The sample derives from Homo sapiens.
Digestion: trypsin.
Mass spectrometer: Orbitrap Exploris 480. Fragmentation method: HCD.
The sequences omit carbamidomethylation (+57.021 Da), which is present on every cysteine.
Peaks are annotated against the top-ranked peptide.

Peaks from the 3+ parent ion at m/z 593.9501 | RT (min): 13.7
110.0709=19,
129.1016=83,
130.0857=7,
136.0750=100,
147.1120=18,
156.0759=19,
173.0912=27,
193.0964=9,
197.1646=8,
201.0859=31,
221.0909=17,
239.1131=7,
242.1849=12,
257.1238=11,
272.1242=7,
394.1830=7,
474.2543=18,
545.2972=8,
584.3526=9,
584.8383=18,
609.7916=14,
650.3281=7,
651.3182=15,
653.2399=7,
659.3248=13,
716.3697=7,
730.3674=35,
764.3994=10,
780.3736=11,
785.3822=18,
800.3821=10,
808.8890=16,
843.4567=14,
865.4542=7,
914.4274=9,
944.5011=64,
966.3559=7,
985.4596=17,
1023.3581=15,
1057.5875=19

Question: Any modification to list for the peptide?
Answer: Nope.

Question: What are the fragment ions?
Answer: 136.08 is imm(Y), 156.08 is y(1), 110.07 is imm(H), 221.09 is b(2), 808.89 is y(15)²⁺, 651.32 is y(6), 609.79 is y(11)²⁺, 659.32 is y(12)²⁺, 257.12 is y(2), 780.37 is y(14)²⁺, 764.40 is y(7), 800.38 is y(15)-NH3²⁺, 193.10 is a(2), 394.18 is y(3), 650.33 is y(12)-H2O²⁺, 865.45 is y(8), 239.11 is y(2)-H2O

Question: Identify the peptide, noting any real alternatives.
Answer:
* YGNQVSEHTLGTVHTH, very strong

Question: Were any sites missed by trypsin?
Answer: No, none.

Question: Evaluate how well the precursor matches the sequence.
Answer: With a calculated m/z of 593.9518, the error comes to -2.9 ppm.

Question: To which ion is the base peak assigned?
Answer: m/z 136.0750 corresponds to imm(Y), i.e. the immonium ion of tyrosine.

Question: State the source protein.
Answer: Amine oxidase [copper-containing] 3 (AOC3, Q16853), residues 507 to 522.